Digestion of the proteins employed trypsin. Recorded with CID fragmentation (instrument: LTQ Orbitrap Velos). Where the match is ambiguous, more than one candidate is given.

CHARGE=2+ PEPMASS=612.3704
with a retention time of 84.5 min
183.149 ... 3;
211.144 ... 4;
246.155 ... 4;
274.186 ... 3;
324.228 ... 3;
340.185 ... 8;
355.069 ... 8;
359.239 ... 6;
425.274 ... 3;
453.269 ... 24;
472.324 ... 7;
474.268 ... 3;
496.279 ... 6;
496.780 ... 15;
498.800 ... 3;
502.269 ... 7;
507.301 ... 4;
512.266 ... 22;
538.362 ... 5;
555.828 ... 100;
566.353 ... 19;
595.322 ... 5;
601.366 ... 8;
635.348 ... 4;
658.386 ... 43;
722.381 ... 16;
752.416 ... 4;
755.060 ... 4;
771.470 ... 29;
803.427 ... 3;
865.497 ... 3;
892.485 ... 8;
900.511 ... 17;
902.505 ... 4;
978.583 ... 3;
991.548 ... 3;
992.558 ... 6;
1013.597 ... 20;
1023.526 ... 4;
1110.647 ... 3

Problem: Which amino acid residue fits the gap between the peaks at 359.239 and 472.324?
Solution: It works out to 113.085, which fits leucine or isoleucine (L/I) (residue mass 113.084).

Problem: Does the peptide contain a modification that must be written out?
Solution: No, none.

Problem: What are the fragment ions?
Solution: y2 +AR (246.16) | y3 +I (359.24) | y4 +L (472.32) | y5 +E (601.37) | y6 +G (658.39) | y7 +I (771.47) | y8 +E (900.51) | y9 +L (1013.60) | y9(2+) (507.30) | y10 +P (1110.65) | y10(2+) (555.83) | b2 +IP (211.14) | b3 +L (324.23) | b4 +E (453.27) | b5 +I (566.35) | b7 +GE (752.42) | b8 +L (865.50) | b9 +I (978.58) | a2 (183.15) | a4 (425.27) | a5 (538.36) | int. PLE (340.19)

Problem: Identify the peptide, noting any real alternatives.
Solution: IPLEIGELIAR
Match confidence: confident, 99%

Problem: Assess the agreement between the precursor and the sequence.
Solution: The calculated m/z is 612.3715, so the error is -1.9 ppm.

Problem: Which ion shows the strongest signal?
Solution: You are looking at y10(2+) at m/z 555.828, which corresponds to the last 10 residues (PLEIGELIAR), charge 2+.